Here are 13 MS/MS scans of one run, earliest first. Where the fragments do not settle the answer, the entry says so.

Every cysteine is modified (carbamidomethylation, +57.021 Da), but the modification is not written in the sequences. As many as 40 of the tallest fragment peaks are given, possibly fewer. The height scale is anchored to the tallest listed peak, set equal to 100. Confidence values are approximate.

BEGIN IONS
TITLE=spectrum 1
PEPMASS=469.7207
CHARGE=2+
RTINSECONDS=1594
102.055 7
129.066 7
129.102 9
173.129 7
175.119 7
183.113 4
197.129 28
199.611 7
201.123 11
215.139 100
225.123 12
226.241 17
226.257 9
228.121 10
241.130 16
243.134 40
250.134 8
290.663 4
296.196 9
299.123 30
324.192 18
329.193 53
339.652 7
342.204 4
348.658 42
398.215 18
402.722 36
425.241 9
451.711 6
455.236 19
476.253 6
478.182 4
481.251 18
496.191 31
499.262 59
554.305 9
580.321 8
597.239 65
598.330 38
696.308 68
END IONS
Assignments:
* 175.119 = y1+
* 329.193 = y3+
* 496.191 = y4+
* 597.239 = y5+
* 299.123 = y5++
* 696.308 = y6+
* 348.658 = y6++
* 243.134 = b2+
* 342.204 = b3+
* 398.215 = y4-H3PO4+
* 478.182 = y4-H2O+
* 199.611 = y4-H3PO4++
* 499.262 = y5-H3PO4+
* 250.134 = y5-H3PO4++
* 598.330 = y6-H3PO4+
* 339.652 = y6-H2O++
* 225.123 = b2-H2O+
* 324.192 = b3-H2O+
* 425.241 = b4-H2O+
* 102.055 = a1+
* 215.139 = a2+
* 173.129 = internal VT-CO
* 183.113 = internal VT-H2O
* 201.123 = internal VT
Proposed peptides: {"EIVTS[+79.9663]PGR": "high"}
Intensity explained: 75% | Measured neutral mass: 937.427 Da

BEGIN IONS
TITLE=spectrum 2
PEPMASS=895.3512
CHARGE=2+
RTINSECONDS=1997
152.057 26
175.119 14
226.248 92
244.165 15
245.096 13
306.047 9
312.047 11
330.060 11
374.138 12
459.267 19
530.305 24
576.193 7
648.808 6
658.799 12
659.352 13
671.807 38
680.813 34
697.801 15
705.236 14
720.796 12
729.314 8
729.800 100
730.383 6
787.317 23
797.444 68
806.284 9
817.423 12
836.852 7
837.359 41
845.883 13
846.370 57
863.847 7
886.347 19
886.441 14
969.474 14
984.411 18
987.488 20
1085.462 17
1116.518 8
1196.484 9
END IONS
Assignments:
* 175.119 = y1+
* 459.267 = y5+
* 530.305 = y6+
* 659.352 = y7+
* 730.383 = y8+
* 817.423 = y9+
* 984.411 = y10+
* 1085.462 = y11+
* 729.800 = y14++
* 787.317 = y15++
* 576.193 = b5+
* 705.236 = b6+
* 806.284 = b7+
* 886.441 = y10-H3PO4+
* 987.488 = y11-H3PO4+
* 1116.518 = y12-H3PO4+
* 1196.484 = y12-H2O+
* 680.813 = y14-H3PO4++
* 697.801 = y14-CH4SO++
* 720.796 = y14-H2O++
* 846.370 = p-H3PO4++
* 886.347 = p-H2O++
* 245.096 = internal PM[+15.9949]
* 374.138 = internal PM[+15.9949]E
Proposed peptides: {"SEDPM[+15.9949]ETS[+79.9663]SAEAGGGIR": "fairly high", "SEDPM[+15.9949]ETSS[+79.9663]AEAGGGIR": "very low"}
The site of the modification is ambiguous.
Intensity explained: 56% | Measured neutral mass: 1788.688 Da

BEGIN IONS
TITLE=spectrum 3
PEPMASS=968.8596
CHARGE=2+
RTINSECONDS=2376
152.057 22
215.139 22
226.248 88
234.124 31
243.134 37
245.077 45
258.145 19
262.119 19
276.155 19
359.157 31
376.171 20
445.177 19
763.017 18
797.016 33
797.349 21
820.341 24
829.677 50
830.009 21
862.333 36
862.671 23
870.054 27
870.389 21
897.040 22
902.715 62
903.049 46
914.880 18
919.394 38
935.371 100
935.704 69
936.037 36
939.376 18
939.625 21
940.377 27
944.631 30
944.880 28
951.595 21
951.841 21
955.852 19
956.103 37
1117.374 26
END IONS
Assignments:
* 376.171 = y3+
* 820.341 = y7+
* 935.371 = y8+
* 1117.374 = b10+
* 245.077 = y2-H2O+
Proposed peptides: {"NNNDNNNSDDPM[+15.9949]AELED": "low"}
Measured neutral mass: 1935.705 Da

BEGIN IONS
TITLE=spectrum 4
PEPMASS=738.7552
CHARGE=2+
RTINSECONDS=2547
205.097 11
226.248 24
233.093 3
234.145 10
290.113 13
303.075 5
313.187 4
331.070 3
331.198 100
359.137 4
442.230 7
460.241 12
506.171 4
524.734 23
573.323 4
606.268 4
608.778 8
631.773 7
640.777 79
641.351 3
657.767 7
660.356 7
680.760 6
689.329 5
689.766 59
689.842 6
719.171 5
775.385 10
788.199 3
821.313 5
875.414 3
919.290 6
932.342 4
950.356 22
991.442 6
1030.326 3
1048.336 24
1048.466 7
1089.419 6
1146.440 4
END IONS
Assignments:
* 234.145 = y2+
* 331.198 = y3+
* 460.241 = y4+
* 573.323 = y5+
* 660.356 = y6+
* 775.385 = y7+
* 1089.419 = y9+
* 1146.440 = y10+
* 331.070 = b2+
* 313.187 = y3-H2O+
* 442.230 = y4-H2O+
* 991.442 = y9-H3PO4+
* 1048.466 = y10-H3PO4+
* 524.734 = y10-H3PO4++
* 606.268 = y11-H3PO4++
* 233.093 = b2-H3PO4+
* 290.113 = b3-H3PO4+
* 719.171 = b6-H3PO4+
* 919.290 = b8-H3PO4+
* 1048.336 = b9-H3PO4+
* 303.075 = a2+
* 689.766 = p-H3PO4++
Proposed peptides: {"S[+79.9663]YGS[+79.9663]M[+15.9949]DSLEPSK": "high"}
Intensity explained: 61% | Measured neutral mass: 1475.496 Da

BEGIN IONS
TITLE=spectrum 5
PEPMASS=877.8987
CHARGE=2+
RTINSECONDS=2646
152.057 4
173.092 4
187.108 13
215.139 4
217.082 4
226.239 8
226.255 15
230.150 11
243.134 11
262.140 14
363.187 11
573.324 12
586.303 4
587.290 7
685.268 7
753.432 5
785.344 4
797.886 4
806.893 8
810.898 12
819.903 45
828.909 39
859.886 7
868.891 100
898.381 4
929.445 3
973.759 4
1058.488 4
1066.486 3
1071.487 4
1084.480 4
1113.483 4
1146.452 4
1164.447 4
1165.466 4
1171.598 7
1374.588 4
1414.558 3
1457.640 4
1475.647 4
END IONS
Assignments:
* 262.140 = y2+
* 363.187 = y3+
* 573.324 = y5+
* 1171.598 = y10+
* 586.303 = y10++
* 217.082 = b2+
* 1374.588 = b12-H2O+
* 1475.647 = b13-H2O+
* 828.909 = p-H3PO4++
* 868.891 = p-H2O++
* 187.108 = internal SV
* 215.139 = internal LT
* 230.150 = internal TK
Proposed peptides: {"ESVT[+79.9663]SPDRETPLTKD": "low", "ESVTS[+79.9663]PDRETPLTKD": "low"}
The site of the modification is ambiguous.
Measured neutral mass: 1753.783 Da

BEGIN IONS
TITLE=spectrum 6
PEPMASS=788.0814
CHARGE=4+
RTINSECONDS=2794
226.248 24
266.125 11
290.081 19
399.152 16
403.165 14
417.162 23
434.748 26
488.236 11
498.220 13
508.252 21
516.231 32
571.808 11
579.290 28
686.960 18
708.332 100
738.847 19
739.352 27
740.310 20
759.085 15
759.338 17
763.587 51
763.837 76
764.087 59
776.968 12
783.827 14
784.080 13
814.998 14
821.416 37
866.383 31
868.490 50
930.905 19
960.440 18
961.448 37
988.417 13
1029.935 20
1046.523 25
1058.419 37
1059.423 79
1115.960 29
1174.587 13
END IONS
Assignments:
* 868.490 = y7+
* 434.748 = y7++
* 571.808 = y9++
* 866.383 = y14++
* 930.905 = y15++
* 988.417 = y16++
* 776.968 = y19+++
* 266.125 = b2+
* 508.252 = b4+
* 579.290 = b5+
* 708.332 = b6+
* 821.416 = b7+
* 1029.935 = y17-H3PO4++
* 1115.960 = y19-H3PO4++
* 488.236 = b9-H2O++
* 763.587 = p-H3PO4++++
* 783.827 = p-NH3++++
* 763.837 = p-H3PO4++++ isotope
* 764.087 = p-H3PO4++++ 2nd isotope
* 784.080 = p-NH3++++ isotope
Proposed peptides: {"HQEIAEIGDT[+79.9663]DEDEDDDHHPPEELKR": "fairly high"}
Intensity explained: 57% | Measured neutral mass: 3148.296 Da

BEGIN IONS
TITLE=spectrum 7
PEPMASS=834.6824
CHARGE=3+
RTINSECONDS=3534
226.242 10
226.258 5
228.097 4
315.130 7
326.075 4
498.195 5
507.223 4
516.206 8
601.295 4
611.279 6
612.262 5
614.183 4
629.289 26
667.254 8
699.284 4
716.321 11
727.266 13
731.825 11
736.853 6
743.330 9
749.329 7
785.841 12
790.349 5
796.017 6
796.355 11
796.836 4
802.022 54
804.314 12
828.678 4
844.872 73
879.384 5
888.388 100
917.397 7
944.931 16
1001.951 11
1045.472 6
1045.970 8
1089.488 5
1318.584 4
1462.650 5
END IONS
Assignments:
* 507.223 = y4+
* 667.254 = y5+
* 804.314 = y6+
* 917.397 = y7+
* 1318.584 = y12+
* 1462.650 = y14+
* 731.825 = y14++
* 844.872 = y16++
* 888.388 = y17++
* 944.931 = y18++
* 1001.951 = y19++
* 1045.472 = y20++
* 326.075 = b3+
* 614.183 = b6+
* 727.266 = b7+
* 879.384 = y17-H2O++
* 228.097 = b3-H3PO4+
* 315.130 = b4-H3PO4+
* 516.206 = b6-H3PO4+
* 629.289 = b7-H3PO4+
* 716.321 = b8-H3PO4+
* 802.022 = p-H3PO4+++
* 828.678 = p-H2O+++
* 1045.970 = y20++ isotope
Proposed peptides: {"TGS[+79.9663]SSNISPEGSGGSSLLHCACEK": "low", "T[+79.9663]GSSSNISPEGSGGSSLLHCACEK": "very low", "TGSS[+79.9663]SNISPEGSGGSSLLHCACEK": "very low"}
The site of the modification is ambiguous.
Measured neutral mass: 2501.025 Da

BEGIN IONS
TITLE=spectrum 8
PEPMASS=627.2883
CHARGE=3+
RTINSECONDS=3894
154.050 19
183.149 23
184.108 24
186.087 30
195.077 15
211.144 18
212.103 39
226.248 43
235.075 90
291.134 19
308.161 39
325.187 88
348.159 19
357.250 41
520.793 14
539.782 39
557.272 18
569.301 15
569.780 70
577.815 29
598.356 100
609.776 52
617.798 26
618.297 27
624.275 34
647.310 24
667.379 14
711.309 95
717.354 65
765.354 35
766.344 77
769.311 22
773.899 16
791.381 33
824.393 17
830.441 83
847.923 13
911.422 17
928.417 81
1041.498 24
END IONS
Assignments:
* 624.275 = y5+
* 711.309 = y6+
* 824.393 = y7+
* 911.422 = y8+
* 769.311 = b7+
* 647.310 = y6-CH4SO+
* 847.923 = y16-H3PO4++
Proposed peptides: {"SKS[+79.9663]IASDLSSLSSM[+15.9949]QSR": "very low", "S[+79.9663]KSIASDLSSLSSM[+15.9949]QSR": "very low", "SKSIAS[+79.9663]DLSSLSSM[+15.9949]QSR": "very low"}
The site of the modification is ambiguous.
Measured neutral mass: 1878.843 Da

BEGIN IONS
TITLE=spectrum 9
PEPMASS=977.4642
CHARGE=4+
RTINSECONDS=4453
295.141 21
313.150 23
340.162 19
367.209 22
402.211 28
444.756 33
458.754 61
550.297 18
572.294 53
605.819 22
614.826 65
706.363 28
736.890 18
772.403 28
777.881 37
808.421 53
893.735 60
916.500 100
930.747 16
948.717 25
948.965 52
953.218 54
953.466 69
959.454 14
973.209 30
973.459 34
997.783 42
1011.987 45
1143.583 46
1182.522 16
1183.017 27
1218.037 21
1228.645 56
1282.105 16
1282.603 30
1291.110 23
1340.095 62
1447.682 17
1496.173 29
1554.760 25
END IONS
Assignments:
* 808.421 = y8+
* 1143.583 = y11+
* 572.294 = y11++
* 1554.760 = y15+
* 777.881 = y15++
* 1011.987 = y19++
* 1182.522 = y22++
* 1218.037 = y23++
* 1340.095 = y25++
* 893.735 = y25+++
* 1496.173 = y28++
* 997.783 = y28+++
* 367.209 = b3+
* 706.363 = b6+
* 402.211 = b7++
* 916.500 = b8+
* 458.754 = b8++
* 1228.645 = b11+
* 614.826 = b11++
* 736.890 = b13++
* 772.403 = b14++
* 1291.110 = y25-H3PO4++
* 605.819 = b11-H2O++
* 973.209 = p-NH3++++
* 295.141 = internal PSQ-H2O
* 313.150 = internal PSQ
* 340.162 = internal PNQ
* 550.297 = internal PNQPI
* 973.459 = p-NH3++++ isotope
* 1183.017 = y22++ isotope
Proposed peptides: {"THKPNQPIPSQPFASSS[+79.9663]PSFHPQADPTHPFASSTAK": "medium", "THKPNQPIPSQPFASS[+79.9663]SPSFHPQADPTHPFASSTAK": "very low", "THKPNQPIPSQPFAS[+79.9663]SSPSFHPQADPTHPFASSTAK": "very low"}
The site of the modification is ambiguous.
Measured neutral mass: 3905.828 Da

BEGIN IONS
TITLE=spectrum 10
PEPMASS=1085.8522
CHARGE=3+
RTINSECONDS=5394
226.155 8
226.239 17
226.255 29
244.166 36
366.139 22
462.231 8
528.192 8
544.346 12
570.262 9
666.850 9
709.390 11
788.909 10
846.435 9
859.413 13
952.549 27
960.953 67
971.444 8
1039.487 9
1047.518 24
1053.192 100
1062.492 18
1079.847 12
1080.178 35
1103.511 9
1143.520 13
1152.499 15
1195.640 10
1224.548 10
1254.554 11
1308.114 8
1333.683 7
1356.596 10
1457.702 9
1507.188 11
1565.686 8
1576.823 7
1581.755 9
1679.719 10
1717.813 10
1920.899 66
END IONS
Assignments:
* 244.166 = y2+
* 544.346 = y5+
* 952.549 = y9+
* 1195.640 = y11+
* 666.850 = y12++
* 1576.823 = y14+
* 788.909 = y14++
* 1565.686 = b14+
* 1679.719 = b15+
* 1152.499 = b20++
* 1356.596 = b24++
* 226.155 = y2-H2O+
* 570.262 = b6-H3PO4+
* 1581.755 = b15-H3PO4+
* 1039.487 = b19-H3PO4++
* 1103.511 = b20-H3PO4++
* 1457.702 = b27-H3PO4++
* 1053.192 = p-H3PO4+++
* 1079.847 = p-H2O+++
* 1080.178 = p-NH3+++
Proposed peptides: {"DASRAS[+79.9663]LGNEEELINPFHDQPPVDTAKPK": "low", "DAS[+79.9663]RASLGNEEELINPFHDQPPVDTAKPK": "low"}
The site of the modification is ambiguous.
Measured neutral mass: 3254.535 Da

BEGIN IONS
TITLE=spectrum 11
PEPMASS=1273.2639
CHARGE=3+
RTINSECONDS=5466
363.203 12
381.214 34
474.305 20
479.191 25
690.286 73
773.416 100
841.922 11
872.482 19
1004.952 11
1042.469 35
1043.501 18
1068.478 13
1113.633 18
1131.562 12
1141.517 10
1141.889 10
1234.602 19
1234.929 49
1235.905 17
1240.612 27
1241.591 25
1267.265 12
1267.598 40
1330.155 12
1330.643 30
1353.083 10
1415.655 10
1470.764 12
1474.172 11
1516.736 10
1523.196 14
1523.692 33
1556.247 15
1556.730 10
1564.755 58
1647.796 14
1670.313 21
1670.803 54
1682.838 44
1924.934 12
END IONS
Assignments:
* 474.305 = y4+
* 773.416 = y7+
* 872.482 = y8+
* 1113.633 = y10+
* 1470.764 = y13+
* 1682.838 = y15+
* 841.922 = y15++
* 1924.934 = y17+
* 1131.562 = y20++
* 1330.155 = y24++
* 1564.755 = y29++
* 1670.313 = y31++
* 479.191 = b4+
* 690.286 = b6+
* 1068.478 = b20++
* 1353.083 = b25++
* 1523.196 = b28++
* 1415.655 = y26-NH3++
* 1556.247 = y29-NH3++
* 381.214 = b4-H3PO4+
* 1240.612 = p-H3PO4+++
* 1267.265 = p-H2O+++
* 1267.598 = p-NH3+++
* 1523.692 = b28++ isotope
* 1670.803 = y31++ isotope
Proposed peptides: {"LPST[+79.9663]PNPPSSTPANDSHLNQPDQNDLQVPSDLVSR": "low", "LPS[+79.9663]TPNPPSSTPANDSHLNQPDQNDLQVPSDLVSR": "low"}
The site of the modification is ambiguous.
Measured neutral mass: 3816.770 Da

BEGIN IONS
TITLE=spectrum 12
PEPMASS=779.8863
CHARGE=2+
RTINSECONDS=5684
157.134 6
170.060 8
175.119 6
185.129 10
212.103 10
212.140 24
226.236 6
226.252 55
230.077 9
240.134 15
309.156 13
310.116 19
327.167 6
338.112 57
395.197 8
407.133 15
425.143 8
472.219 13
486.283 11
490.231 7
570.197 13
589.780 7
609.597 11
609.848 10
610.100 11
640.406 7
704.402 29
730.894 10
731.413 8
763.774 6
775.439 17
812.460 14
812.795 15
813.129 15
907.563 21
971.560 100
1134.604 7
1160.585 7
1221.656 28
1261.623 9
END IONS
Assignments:
* 395.197 = y3+
* 704.402 = y6+
* 775.439 = y7+
* 971.560 = y9+
* 486.283 = y9++
* 1221.656 = y11+
* 338.112 = b3+
* 425.143 = b4+
* 640.406 = y6-CH4SO+
* 907.563 = y9-CH4SO+
* 240.134 = b3-H3PO4+
* 327.167 = b4-H3PO4+
* 407.133 = b4-H2O+
* 490.231 = b5-H3PO4+
* 570.197 = b5-H2O+
* 310.116 = a3+
* 730.894 = p-H3PO4++
Proposed peptides: {"S[+79.9663]GISYPVAPLVM[+15.9949]TK": "fairly high"}
Intensity explained: 57% | Measured neutral mass: 1557.758 Da

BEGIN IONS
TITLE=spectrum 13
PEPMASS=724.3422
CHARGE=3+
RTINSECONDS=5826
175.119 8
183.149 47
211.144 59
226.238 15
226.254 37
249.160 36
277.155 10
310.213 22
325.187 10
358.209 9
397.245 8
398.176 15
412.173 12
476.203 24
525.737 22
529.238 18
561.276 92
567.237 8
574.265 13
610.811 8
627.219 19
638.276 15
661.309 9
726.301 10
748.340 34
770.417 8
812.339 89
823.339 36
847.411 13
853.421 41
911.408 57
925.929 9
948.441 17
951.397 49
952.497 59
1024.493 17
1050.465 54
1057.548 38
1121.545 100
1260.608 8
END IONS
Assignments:
* 175.119 = y1+
* 567.237 = y4+
* 638.276 = y5+
* 812.339 = y7+
* 911.408 = y8+
* 1024.493 = y9+
* 1121.545 = y10+
* 561.276 = y10++
* 610.811 = y11++
* 627.219 = b5+
* 823.339 = b7+
* 951.397 = b8+
* 1050.465 = b9+
* 1260.608 = b11+
* 661.309 = y6-CH4SO+
* 748.340 = y7-CH4SO+
* 847.411 = y8-CH4SO+
* 1057.548 = y10-CH4SO+
* 183.149 = internal PL-CO
* 211.144 = internal PL
* 310.213 = internal VPL
* 325.187 = internal PVQ
* 397.245 = internal PLVS
Proposed peptides: {"Y[+79.9663]PQSAPVQVPLVSSAM[+15.9949]MNR": "low", "Y[+79.9663]PQSAPVQVPLVSSAMM[+15.9949]NR": "very low", "YPQS[+79.9663]APVQVPLVSSAM[+15.9949]MNR": "very low"}
The site of the modification is ambiguous.
Measured neutral mass: 2170.005 Da

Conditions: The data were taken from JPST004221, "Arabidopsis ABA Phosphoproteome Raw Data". This sample is of Arabidopsis thaliana origin. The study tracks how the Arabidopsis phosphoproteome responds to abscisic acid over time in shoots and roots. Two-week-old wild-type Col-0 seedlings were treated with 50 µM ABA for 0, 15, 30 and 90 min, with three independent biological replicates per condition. Sample conditions: strain: Col-0; genotype: wild type; material: shoot; treatment: abscisic acid (ABA); dose: 50 µM; time: 90 min; extract: phosphopeptide enrichment (HAMMOC). Proteolytic enzyme: trypsin. Run on Q Exactive, fragmented with HCD.